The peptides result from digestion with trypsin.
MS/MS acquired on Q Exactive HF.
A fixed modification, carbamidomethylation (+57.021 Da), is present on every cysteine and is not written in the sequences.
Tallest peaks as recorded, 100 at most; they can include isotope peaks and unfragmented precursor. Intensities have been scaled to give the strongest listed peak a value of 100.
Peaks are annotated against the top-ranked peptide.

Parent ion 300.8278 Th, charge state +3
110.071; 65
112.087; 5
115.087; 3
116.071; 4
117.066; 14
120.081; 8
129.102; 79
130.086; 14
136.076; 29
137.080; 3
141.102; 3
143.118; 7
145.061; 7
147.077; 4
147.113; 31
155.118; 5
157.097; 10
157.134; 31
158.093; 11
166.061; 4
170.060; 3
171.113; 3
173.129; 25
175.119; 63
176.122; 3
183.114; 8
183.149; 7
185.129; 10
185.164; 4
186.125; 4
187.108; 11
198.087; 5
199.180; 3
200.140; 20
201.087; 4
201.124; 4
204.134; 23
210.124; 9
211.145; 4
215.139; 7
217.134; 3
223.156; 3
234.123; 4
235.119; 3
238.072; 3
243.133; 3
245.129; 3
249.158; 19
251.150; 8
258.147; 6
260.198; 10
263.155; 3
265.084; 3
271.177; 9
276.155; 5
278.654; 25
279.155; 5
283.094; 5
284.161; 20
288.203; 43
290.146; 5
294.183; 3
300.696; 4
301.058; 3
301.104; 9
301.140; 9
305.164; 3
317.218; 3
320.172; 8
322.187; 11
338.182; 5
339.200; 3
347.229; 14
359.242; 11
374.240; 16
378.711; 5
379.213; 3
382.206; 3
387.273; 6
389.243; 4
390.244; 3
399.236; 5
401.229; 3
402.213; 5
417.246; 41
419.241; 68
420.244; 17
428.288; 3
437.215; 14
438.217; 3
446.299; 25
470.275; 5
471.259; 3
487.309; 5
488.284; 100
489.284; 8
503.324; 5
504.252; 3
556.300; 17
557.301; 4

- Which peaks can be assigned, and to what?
  110.071  immonium H
112.087  immonium R-17
117.066  a2
120.081  immonium F
145.061  b2
158.093  y1-17
175.119  y1
176.122  y1 isotope
210.124  y3(2+)
278.654  y4(2+)
279.155  y4(2+) isotope
290.146  b6(2+)
305.164  y2-17
320.172  internal SLH-18
322.187  y2
338.182  internal SLH
378.711  y6(2+)
379.213  y6(2+) isotope
401.229  y3-18
402.213  y3-17
419.241  y3
420.244  y3 isotope
556.300  y4
557.301  y4 isotope

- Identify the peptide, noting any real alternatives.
  GSSLHPFR
How sure: secure, 99%

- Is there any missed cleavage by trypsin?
  None.